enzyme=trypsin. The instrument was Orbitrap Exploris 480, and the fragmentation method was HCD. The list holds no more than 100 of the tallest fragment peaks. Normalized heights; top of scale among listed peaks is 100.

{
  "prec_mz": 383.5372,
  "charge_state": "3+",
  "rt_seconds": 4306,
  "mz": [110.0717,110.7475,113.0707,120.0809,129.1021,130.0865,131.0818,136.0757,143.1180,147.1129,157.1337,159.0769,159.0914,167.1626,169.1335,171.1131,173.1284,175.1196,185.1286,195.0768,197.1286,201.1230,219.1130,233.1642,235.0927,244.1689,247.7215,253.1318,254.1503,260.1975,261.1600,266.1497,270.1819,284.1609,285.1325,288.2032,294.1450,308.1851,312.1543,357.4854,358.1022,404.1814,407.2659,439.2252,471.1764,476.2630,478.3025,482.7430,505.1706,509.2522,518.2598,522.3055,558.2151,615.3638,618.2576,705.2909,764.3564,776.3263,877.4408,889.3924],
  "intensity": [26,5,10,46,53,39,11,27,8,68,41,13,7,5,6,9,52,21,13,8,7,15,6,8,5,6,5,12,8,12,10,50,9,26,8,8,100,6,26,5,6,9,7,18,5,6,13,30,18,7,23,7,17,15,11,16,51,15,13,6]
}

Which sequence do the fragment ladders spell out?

The 3+ precursor at m/z 383.5372 corresponds to a neutral mass of 1147.590 Da.

y ladder, starting at 19.018 for water plus a proton, read from the C-terminus:
y1 147.1129: +128.0951 = K
y2 260.1975: +113.0846 = L/I
y3 407.2659: +147.0684 = F
y4 478.3025: +71.0366 = A
y5 615.3638: +137.0613 = H
y6 764.3564: +148.9926 = C(+45.99)
y7 877.4408: +113.0844 = L/I
Beyond the last y ion, up to the whole peptide (MH+): 271.16 = an unresolved gap

These steps get as far as <271.16>LC(mmts)HAFLK, leaving the gaps open. L stands for leucine or isoleucine, which have the same mass.

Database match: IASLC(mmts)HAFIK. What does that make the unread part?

Gap 271.16 -> IAS (271.153)
The peptide's calculated mass is 1147.588 Da.

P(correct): 0.99
Identified fragments: immonium H at 110.0717 | immonium F at 120.0809 | y1-H2O at 129.1021 | y1-NH3 at 130.0865 | internal-AS-CO at 131.0818 | y1 at 147.1129 | a2 at 157.1337 | internal-AS at 159.0769 | internal-SL-CO at 173.1284 | b2 at 185.1286 | internal-SL at 201.1230 | internal-AF at 219.1130 | internal-FI-CO at 233.1642 | a3 at 244.1689 | b3-H2O at 254.1503 | y2 at 260.1975 | internal-FI at 261.1600 | y5 2+ at 308.1851 | internal-C(mmts)HA at 358.1022 | y3 at 407.2659 | y7 2+ at 439.2252 | y4 at 478.3025 | y8 2+ at 482.7430 | internal-C(mmts)HAF at 505.1706 | y9-H2O 2+ at 509.2522 | y9 2+ at 518.2598 | y5 at 615.3638 | y6 at 764.3564 | y7 at 877.4408